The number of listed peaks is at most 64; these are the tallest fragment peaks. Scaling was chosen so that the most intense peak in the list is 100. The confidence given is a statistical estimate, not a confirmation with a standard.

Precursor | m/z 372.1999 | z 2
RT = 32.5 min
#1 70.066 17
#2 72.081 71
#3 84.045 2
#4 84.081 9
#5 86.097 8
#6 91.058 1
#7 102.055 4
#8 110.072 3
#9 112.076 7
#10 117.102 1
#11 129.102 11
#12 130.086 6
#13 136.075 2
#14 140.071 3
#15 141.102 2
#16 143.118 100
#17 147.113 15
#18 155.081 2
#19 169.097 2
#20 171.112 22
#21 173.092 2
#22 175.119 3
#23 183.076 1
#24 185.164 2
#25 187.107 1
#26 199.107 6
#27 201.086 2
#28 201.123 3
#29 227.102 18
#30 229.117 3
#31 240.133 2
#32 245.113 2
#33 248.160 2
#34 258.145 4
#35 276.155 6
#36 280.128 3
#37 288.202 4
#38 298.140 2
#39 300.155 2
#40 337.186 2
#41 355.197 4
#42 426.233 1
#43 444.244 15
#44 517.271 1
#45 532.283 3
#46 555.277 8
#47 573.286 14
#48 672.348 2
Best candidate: AVEAEPK, about even, 60%; or AVEAPEK, less likely, 30%
Two adjacent residues could be the other way round.
Peak annotations, taking the likeliest candidate: 70.066 immonium P, 72.081 immonium V, 84.045 immonium E-H2O, 84.081 immonium K-NH3, 102.055 immonium E, 129.102 y1-H2O, 130.086 y1-NH3, 143.118 a2, 147.113 y1, 171.112 b2, 173.092 EA-CO internal, 183.076 EA-H2O internal, 199.107 EP-CO internal, 201.086 EA internal, 201.123 VE-CO internal, 227.102 EP internal, 229.117 VE internal, 280.128 AEP-H2O internal, 298.140 AEP internal, 300.155 b3, 355.197 y3-H2O, 426.233 y4-H2O, 444.244 y4, 555.277 y5-H2O, 573.286 y5, 672.348 y6

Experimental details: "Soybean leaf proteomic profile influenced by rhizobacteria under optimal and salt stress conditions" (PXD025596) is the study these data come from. Species of origin: Glycine max. Protease: trypsin. Instrument used: Q Exactive HF.